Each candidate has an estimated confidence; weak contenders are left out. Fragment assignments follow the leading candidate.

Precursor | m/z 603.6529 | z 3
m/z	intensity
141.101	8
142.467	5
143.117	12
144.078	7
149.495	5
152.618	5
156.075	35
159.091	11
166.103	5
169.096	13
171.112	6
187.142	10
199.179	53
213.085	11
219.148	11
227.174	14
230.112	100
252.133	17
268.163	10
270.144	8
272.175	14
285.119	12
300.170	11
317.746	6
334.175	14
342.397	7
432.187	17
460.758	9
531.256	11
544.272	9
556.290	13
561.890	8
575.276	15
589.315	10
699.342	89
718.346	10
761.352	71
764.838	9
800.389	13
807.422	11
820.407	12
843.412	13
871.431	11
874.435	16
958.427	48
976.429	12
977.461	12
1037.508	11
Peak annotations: 156.075: y1; 199.179: a2; 227.174: b2; 252.133: internal PAT-H2O; 268.163: internal PAV; 270.144: internal PAT; 285.119: y2; 432.187: y3; 531.256: y4; 544.272: internal PAVFE; 556.290: b5; 699.342: y6; 800.389: y7; 807.422: b8-H2O; 871.431: y8
Leading candidate: IIEEAPATIATPAVFEH 0.99
PTMs: none
Share of listed intensity explained: 38%
Cleavages seen: 9 of 16
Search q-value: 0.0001
Source protein: Acetyl-CoA carboxylase 1 (ACACA, Q13085)
Taxon: Homo sapiens
Neutral mass: 1807.937 Da
Peptide ends: one end was not made by the enzyme

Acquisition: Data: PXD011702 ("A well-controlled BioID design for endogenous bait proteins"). The sample originates from Homo sapiens. HCT116 cells, doxorubicin 1 µM and biotin 50 µM for 24 h, RIPA lysis, streptavidin bead enrichment of biotinylated proteins, on-bead trypsin digestion, label-free LC-MS/MS on Q Exactive (HCD). Sample details: strain: HCT116; material: cells; treatment: doxorubicin and biotin; dose: doxorubicin 1 µM; biotin 50 µM; time: 24 h; medium: McCoy's 5A with dialyzed FBS; extract: streptavidin enrichment of biotinylated proteins. The sample was digested using trypsin. Run on Q Exactive. Fragments with a clear isotope pattern were recalculated as singly charged ions.